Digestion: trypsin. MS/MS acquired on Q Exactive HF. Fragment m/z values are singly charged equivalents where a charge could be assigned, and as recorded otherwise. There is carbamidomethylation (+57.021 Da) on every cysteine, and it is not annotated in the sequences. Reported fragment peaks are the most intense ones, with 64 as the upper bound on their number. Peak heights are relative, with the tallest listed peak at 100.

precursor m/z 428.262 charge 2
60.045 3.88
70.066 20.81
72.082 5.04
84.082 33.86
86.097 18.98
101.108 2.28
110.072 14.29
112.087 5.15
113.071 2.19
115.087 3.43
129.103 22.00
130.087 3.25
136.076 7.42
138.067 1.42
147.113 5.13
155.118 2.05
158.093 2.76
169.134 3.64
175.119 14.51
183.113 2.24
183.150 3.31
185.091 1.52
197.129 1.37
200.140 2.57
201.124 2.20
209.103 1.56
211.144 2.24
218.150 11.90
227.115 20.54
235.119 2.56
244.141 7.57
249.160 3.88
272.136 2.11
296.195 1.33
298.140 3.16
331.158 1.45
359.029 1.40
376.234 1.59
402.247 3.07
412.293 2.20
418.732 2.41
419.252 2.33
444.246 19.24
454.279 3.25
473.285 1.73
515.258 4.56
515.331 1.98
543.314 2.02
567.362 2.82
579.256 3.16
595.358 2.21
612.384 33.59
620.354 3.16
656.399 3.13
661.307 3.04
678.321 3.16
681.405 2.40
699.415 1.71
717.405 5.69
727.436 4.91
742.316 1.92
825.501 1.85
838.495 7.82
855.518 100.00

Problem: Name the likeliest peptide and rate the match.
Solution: SRPLLNR, 0.90 or SRPILNR, 0.05
These differ only by I and L, which have the same mass.

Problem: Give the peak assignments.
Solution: {"y1 +R": 175.119, "y3 +LN": 402.247, "y4 +L": 515.331, "y5 +P": 612.384, "b2 +SR": 244.141, "b4 +PL": 454.279, "b5 +L": 567.362, "b6 +N": 681.405, "y1-NH3": 158.093, "y2-NH3": 272.136, "y5-NH3": 595.358, "y6-NH3++": 376.234, "b2-NH3": 227.115, "a1": 60.045, "prec": 855.518, "imm P": 70.066, "imm L/I": 86.097, "imm R-NH3": 112.087}